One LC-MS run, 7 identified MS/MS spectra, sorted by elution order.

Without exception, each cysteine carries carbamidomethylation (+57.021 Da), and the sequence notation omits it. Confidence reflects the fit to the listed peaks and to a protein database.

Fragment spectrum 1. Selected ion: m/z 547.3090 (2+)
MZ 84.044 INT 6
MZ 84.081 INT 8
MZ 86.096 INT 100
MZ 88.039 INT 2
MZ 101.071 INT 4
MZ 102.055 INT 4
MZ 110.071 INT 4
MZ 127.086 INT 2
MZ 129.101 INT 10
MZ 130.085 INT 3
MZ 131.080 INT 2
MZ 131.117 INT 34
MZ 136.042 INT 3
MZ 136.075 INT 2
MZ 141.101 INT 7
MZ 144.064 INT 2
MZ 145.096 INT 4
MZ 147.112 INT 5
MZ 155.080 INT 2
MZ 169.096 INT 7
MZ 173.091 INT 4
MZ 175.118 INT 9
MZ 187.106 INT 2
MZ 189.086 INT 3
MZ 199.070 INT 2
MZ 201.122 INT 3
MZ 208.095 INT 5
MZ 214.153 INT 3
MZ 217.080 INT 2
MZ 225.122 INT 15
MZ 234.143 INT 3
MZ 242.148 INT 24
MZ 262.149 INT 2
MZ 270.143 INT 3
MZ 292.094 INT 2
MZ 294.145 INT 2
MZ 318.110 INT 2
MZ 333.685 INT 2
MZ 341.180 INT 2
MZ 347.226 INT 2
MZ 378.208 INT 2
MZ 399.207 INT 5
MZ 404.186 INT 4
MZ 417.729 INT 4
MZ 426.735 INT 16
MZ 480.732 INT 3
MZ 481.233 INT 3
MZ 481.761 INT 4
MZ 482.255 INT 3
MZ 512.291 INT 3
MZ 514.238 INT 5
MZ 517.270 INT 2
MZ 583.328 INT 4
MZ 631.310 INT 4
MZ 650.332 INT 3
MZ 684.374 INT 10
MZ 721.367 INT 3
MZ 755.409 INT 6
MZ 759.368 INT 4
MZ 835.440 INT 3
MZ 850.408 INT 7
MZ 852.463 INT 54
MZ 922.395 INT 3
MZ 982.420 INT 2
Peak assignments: 175.118 (y1 +R); 262.149 (y2 +S); 399.207 (y3 +H); 512.291 (y4 +I); 583.328 (y5 +A); 684.374 (y6 +T); 755.409 (y7 +A); 378.208 (y7^2); 852.463 (y8 +P); 426.735 (y8^2); 242.148 (b2 +IQ); 333.685 (y6-H2O^2); 835.440 (y8-NH3); 417.729 (y8-H2O^2); 481.761 (y9-H2O^2); 482.255 (y9-NH3^2); 225.122 (b2-NH3); 214.153 (a2); 141.101 (internal PA-CO); 145.096 (internal AT-CO); 155.080 (internal AT-H2O); 169.096 (internal PA); 173.091 (internal AT); 270.143 (internal PAT); 341.180 (internal PATA); 84.044 (immonium Q-NH3); 86.096 (immonium L/I); 101.071 (immonium Q); 110.071 (immonium H)
Putative IDs:
* IQPATAIHSR	0.99
Share of listed intensity explained: 68%
Backbone bonds with an ion: 8 of 9
Residues the ladder does not order: I1-Q2

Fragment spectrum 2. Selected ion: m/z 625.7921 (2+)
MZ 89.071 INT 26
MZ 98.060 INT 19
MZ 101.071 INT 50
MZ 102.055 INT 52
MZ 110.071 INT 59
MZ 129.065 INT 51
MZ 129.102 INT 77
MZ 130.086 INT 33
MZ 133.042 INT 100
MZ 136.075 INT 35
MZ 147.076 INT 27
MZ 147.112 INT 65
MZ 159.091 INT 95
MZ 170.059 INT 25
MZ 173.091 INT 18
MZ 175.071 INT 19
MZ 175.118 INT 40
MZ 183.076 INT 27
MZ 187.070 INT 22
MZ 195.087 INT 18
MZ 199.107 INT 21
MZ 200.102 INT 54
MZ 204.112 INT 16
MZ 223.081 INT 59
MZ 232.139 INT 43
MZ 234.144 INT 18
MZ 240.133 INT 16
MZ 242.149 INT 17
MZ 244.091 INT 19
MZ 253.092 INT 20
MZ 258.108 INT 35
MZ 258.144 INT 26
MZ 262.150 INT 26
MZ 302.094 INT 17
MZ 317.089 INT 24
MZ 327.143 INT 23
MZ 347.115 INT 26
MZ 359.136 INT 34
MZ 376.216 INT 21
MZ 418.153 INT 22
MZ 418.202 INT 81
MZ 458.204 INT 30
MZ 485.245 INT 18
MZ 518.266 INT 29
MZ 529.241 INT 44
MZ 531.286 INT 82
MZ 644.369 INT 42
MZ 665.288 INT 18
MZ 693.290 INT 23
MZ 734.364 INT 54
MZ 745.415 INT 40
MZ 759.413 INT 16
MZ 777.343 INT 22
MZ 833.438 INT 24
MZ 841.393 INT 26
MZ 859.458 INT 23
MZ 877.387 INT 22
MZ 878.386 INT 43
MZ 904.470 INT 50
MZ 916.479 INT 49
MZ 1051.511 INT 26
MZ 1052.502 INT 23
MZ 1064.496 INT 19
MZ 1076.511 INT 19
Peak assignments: 175.118 (y1 +R); 232.139 (y2 +G); 418.202 (y4 +GE); 531.286 (y5 +L); 644.369 (y6 +I); 745.415 (y7 +T); 859.458 (y8 +N); 916.479 (y9 +G); 1076.511 (y10 +C); 175.071 (b2 +SS); 317.089 (b3-H2O); 147.076 (a2); 244.091 (internal GEG); 102.055 (immonium E); 133.042 (immonium C(cam))
Putative IDs:
* SSCGNTILGEGR	0.99
Share of listed intensity explained: 30%
Backbone bonds with an ion: 9 of 11
Residues the ladder does not order: G9-E10

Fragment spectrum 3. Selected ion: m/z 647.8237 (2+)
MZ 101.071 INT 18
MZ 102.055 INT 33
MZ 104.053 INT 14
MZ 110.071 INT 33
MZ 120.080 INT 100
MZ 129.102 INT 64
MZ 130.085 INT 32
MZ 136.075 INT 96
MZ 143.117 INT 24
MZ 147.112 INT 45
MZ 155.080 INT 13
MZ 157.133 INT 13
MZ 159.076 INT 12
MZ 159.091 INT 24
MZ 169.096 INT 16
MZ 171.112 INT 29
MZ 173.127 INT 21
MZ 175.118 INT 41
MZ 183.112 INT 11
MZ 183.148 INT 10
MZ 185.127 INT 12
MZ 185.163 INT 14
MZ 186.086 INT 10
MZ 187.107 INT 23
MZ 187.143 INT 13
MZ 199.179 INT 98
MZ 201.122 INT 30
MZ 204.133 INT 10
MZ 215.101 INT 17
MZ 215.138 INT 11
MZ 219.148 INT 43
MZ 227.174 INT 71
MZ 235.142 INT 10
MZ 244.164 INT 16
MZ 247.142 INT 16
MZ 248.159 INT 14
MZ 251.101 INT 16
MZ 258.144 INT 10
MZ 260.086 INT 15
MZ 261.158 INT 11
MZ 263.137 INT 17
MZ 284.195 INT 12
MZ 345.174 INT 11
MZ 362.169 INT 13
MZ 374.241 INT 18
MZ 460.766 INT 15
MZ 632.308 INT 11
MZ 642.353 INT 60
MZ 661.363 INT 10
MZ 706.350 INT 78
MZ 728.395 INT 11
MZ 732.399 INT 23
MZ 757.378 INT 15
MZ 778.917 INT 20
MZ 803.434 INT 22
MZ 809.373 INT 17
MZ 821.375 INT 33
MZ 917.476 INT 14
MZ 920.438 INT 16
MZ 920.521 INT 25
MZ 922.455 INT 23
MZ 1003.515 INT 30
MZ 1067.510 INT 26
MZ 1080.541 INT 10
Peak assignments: 147.112 (y1 +K); 248.159 (y2 +T); 661.363 (y5 +NWL); 732.399 (y6 +A); 803.434 (y7 +A); 917.476 (y8 +N); 1080.541 (y9 +Y); 215.101 (b2 +VD); 129.102 (y1-H2O); 130.085 (y1-NH3); 187.107 (a2); 136.075 (immonium Y); 159.091 (immonium W)
Putative IDs:
* VDYNAANWLTK	0.99
Share of listed intensity explained: 24%
Backbone bonds with an ion: 7 of 10
Residues the ladder does not order: V1-D2, N7-L9

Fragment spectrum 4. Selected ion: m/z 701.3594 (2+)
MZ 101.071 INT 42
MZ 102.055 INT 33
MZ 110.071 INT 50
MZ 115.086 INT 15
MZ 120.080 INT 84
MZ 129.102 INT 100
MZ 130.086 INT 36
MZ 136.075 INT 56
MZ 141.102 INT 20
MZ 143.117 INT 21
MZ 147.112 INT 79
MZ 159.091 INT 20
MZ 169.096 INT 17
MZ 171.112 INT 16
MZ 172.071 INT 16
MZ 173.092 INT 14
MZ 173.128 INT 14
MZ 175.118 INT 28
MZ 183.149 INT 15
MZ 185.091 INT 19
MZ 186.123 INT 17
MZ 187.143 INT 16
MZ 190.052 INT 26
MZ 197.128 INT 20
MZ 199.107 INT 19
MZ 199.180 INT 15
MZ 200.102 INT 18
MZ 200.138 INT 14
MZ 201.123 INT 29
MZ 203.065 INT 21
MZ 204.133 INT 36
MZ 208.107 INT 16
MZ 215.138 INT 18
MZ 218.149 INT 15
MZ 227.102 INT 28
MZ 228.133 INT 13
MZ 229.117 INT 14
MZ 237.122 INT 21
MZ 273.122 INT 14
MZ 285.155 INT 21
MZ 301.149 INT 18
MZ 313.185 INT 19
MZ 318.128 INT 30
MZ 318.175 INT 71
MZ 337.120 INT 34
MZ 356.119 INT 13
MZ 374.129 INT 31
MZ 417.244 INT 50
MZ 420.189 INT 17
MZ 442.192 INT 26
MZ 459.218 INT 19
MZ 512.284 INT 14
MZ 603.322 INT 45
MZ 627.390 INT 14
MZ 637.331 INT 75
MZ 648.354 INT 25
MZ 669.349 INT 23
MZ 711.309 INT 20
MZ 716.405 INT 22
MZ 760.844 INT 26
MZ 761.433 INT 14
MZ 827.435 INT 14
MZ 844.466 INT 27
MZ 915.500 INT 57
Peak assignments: 147.112 (y1 +K); 204.133 (y2 +G); 318.175 (y3 +N); 417.244 (y4 +V); 603.322 (y5 +W); 716.405 (y6 +L); 844.466 (y7 +Q); 915.500 (y8 +A); 203.065 (b2 +SD); 374.129 (b4 +NG); 129.102 (y1-H2O); 130.086 (y1-NH3); 186.123 (y2-H2O); 301.149 (y3-NH3); 827.435 (y7-NH3); 356.119 (b4-H2O); 285.155 (internal NGL); 313.185 (internal LAQ); 101.071 (immonium Q); 159.091 (immonium W)
Putative IDs:
* SDNGLAQLWVNGK	0.99
Share of listed intensity explained: 41%
Backbone bonds with an ion: 10 of 12
Residues the ladder does not order: S1-D2, N3-G4

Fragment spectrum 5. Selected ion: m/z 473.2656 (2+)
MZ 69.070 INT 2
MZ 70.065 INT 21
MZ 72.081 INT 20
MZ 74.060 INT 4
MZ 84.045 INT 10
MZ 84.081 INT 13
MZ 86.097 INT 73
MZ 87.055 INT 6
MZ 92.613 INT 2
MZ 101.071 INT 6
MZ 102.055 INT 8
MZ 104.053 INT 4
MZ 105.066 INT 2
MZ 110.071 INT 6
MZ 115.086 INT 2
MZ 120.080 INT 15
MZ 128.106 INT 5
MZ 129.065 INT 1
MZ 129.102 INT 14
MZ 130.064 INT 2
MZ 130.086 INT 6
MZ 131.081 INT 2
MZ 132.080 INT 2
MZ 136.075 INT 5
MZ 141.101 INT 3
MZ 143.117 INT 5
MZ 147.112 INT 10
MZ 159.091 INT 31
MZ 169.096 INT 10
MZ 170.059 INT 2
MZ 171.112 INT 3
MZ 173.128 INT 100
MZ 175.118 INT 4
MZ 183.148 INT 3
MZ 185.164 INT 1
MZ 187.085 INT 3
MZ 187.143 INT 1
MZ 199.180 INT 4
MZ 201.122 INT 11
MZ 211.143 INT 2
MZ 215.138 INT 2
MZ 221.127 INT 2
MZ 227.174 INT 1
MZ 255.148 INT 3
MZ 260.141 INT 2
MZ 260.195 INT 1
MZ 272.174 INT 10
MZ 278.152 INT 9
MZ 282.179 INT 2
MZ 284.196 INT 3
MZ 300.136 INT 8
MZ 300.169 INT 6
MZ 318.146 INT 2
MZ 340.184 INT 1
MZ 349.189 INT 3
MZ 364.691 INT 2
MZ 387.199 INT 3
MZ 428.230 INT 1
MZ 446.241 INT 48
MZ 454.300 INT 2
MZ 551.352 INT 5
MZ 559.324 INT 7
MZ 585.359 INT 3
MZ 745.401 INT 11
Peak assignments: 147.112 (y1 +K); 278.152 (y2 +M); 349.189 (y3 +A); 446.241 (y4 +P); 559.324 (y5 +L); 745.401 (y6 +W); 201.122 (b2 +SI); 387.199 (b3 +W); 129.102 (y1-H2O); 130.086 (y1-NH3); 260.141 (y2-H2O); 428.230 (y4-H2O); 364.691 (y6-NH3^2); 173.128 (a2); 141.101 (internal PA-CO); 169.096 (internal PA); 183.148 (internal LP-CO); 211.143 (internal LP); 272.174 (internal IW-CO); 282.179 (internal LPA); 300.136 (internal PAM); 300.169 (internal IW); 70.065 (immonium P); 84.081 (immonium K-NH3); 86.097 (immonium L/I); 104.053 (immonium M); 159.091 (immonium W)
Putative IDs:
* SIWLPAMK	0.99
Share of listed intensity explained: 74%
Backbone bonds with an ion: 6 of 7
Residues the ladder does not order: S1-I2

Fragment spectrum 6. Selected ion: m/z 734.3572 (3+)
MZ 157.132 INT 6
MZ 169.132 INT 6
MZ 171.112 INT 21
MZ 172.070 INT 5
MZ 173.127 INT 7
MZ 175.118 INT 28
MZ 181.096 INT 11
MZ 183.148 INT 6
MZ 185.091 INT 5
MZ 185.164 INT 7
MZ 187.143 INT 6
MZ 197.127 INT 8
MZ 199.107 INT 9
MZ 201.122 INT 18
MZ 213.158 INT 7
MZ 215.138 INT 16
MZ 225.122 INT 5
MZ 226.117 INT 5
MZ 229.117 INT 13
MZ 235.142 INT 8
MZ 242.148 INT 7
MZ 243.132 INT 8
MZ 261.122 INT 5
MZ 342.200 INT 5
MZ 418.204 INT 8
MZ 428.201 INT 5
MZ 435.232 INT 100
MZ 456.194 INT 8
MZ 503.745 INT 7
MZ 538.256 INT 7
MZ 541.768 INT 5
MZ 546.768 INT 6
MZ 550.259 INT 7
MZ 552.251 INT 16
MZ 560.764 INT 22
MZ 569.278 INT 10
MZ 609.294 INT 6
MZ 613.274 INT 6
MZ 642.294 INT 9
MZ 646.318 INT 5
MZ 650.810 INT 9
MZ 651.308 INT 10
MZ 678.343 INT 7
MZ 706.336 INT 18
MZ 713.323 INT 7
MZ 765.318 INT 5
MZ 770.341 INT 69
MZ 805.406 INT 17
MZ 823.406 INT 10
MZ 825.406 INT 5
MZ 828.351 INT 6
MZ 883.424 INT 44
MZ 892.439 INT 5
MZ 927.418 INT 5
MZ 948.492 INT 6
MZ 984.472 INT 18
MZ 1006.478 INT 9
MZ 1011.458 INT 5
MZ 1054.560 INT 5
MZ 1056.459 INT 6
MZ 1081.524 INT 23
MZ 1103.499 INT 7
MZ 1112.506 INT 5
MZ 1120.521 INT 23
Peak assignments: 175.118 (y1 +R); 435.232 (y3 +PY); 550.259 (y4 +D); 713.323 (y5 +Y); 770.341 (y6 +G); 883.424 (y7 +L); 984.472 (y8 +T); 1081.524 (y9 +P); 172.070 (b2 +GN); 456.194 (b4 +FH); 569.278 (b5 +L); 706.336 (b6 +H); 805.406 (b7 +V); 892.439 (b8 +S); 1006.478 (b9 +N); 503.745 (b9^2); 1120.521 (b10 +N); 560.764 (b10^2); 609.294 (b11^2 +P); 418.204 (y3-NH3); 552.251 (b5-NH3); 1103.499 (b10-NH3); 650.810 (b12-H2O^2); 428.201 (a4); 678.343 (a6); 171.112 (internal LG); 181.096 (internal PT-H2O); 187.143 (internal TL-CO); 197.127 (internal TL-H2O); 199.107 (internal PT); 215.138 (internal TL); 261.122 (internal PY); 651.308 (b12-H2O^2+i)
Putative IDs:
* GNFHLHVSNNPTLGYDPYR	0.99
Share of listed intensity explained: 73%
Backbone bonds with an ion: 15 of 18
Residues the ladder does not order: G1-N2, F3-H4, P17-Y18

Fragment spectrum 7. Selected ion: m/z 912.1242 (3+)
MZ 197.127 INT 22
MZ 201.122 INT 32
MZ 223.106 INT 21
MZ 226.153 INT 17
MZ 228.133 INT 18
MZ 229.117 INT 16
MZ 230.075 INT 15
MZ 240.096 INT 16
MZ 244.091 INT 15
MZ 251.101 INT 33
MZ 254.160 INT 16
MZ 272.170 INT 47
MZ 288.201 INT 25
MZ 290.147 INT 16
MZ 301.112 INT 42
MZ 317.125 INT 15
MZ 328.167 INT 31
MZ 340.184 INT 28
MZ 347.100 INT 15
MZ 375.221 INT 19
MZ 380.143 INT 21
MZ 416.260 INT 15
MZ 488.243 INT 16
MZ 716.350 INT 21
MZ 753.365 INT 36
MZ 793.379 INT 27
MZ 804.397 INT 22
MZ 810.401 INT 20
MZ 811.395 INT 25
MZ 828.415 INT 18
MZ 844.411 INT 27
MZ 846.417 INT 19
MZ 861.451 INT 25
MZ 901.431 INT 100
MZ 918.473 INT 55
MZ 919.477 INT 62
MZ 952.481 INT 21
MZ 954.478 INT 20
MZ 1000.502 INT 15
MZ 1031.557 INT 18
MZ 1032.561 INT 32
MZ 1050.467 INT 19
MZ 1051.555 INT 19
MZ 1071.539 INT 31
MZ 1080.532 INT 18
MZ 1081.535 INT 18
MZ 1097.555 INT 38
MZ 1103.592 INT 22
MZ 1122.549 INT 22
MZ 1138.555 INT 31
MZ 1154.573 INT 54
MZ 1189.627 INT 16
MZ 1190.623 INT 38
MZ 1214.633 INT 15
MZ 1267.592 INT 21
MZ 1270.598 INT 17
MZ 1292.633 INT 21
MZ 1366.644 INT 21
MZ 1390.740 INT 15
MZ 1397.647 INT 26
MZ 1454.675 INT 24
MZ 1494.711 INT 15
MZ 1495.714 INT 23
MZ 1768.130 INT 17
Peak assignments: 272.170 (y2 +PR); 488.243 (y4 +SE); 716.350 (y6 +VE); 844.411 (y8 +GA); 901.431 (y9 +G); 1000.502 (y10 +V); 1097.555 (y11 +P); 1154.573 (y12 +G); 1397.647 (y15 +GAD); 1454.675 (y16 +G); 828.415 (b8); 254.160 (y2-H2O); 1080.532 (y11-NH3); 810.401 (b8-H2O); 811.395 (b8-NH3); 228.133 (internal LGG); 244.091 (internal GAD); 301.112 (internal GGAD); 340.184 (internal PLE); 1081.535 (y11-NH3+i)
Putative IDs:
* TANNNSLLPLELGGADGPVGGAVESEPR	0.90
Share of listed intensity explained: 36%
Backbone bonds with an ion: 11 of 27
Residues the ladder does not order: T1-L8, P9-L12, G14-D16, G21-A22, V23-E24, S25-E26, P27-R28

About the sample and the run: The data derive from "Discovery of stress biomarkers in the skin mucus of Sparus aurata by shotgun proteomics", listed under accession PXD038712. The sample material stems from Sparus aurata. Recorded for this sample: material: skin mucus; treatment: hypoxia. Cleavage enzyme: trypsin. Tandem mass spectra were obtained on Q Exactive.